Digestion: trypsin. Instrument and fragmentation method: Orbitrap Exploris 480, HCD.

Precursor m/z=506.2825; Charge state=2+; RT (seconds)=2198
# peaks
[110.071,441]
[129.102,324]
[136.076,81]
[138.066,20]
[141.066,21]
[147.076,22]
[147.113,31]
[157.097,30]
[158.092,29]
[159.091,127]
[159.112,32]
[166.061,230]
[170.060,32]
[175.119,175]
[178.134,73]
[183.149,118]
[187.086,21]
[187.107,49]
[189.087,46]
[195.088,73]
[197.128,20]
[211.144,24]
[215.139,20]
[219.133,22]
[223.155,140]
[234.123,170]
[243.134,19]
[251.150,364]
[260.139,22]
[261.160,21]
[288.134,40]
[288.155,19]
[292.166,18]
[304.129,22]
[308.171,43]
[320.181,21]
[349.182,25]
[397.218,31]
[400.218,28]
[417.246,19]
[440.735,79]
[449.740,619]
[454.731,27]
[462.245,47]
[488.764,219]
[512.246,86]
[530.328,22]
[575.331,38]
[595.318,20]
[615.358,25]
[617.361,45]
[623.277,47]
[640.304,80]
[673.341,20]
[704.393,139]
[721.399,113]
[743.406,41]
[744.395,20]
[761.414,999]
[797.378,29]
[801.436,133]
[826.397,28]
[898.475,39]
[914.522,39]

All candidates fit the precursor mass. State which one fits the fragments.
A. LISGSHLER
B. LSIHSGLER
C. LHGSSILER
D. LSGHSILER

C

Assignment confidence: firm
Fragment ions: {"imm. H": 110.071, "y1-NH3": 158.092, "y1": 175.119, "int(HG)": 195.088, "int(LE-CO)": 215.139, "a2": 223.155, "int(LE)": 243.134, "b2": 251.150, "int(SSI)": 288.155, "b3": 308.171, "y3-NH3": 400.218, "y3": 417.246, "y8-H2O(2+)": 440.735, "y8(2+)": 449.740, "y4": 530.328, "b6": 595.318, "y5": 617.361, "y6": 704.393, "y7-H2O": 743.406, "y7-NH3": 744.395, "y7": 761.414, "y8": 898.475}